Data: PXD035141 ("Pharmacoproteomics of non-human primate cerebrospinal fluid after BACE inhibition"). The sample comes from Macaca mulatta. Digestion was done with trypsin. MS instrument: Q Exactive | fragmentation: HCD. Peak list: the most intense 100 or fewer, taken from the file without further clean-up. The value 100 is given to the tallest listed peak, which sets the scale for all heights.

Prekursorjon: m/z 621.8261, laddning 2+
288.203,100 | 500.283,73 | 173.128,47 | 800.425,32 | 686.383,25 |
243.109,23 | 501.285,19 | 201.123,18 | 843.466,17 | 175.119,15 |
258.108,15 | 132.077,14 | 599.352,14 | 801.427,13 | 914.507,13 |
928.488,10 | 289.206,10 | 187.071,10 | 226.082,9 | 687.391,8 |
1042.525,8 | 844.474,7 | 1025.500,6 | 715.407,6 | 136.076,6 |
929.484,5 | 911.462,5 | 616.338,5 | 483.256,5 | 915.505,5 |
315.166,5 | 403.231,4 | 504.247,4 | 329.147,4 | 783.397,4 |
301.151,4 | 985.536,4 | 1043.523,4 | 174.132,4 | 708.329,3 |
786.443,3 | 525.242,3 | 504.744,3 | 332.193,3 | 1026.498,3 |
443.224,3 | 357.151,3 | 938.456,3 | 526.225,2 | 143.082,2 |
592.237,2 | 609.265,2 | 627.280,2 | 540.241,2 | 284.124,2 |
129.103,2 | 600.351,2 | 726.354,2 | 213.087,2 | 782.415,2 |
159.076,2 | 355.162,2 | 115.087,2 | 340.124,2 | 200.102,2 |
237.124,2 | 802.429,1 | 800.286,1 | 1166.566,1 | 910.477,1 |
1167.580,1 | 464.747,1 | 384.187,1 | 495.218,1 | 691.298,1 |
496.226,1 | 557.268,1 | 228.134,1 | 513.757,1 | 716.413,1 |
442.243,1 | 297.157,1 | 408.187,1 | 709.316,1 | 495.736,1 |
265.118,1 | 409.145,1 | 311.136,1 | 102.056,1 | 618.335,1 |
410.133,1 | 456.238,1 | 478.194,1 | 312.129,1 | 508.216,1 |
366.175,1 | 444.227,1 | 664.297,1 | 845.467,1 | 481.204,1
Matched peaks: 843.466 y8, 175.119 y1, 258.108 b3, 914.507 y9, 187.071 b2, 844.474 y8 iso1, 715.407 y6, 616.338 y5, 915.505 y9 iso1, 329.147 b4, 301.151 a4, 985.536 y10, 786.443 y7, 159.076 a2, 716.413 y6 iso1, 311.136 b4-H2O, 102.056 imm. E
Assignment: GEAAAGAVQELAR
How sure: 0.99
Mods: none | Elemental formula: C51H87N17O19 | Precursor error: +1.0 ppm | Matched intensity: 17% | Residues whose order the peaks leave open: G1-E2, Q9-A12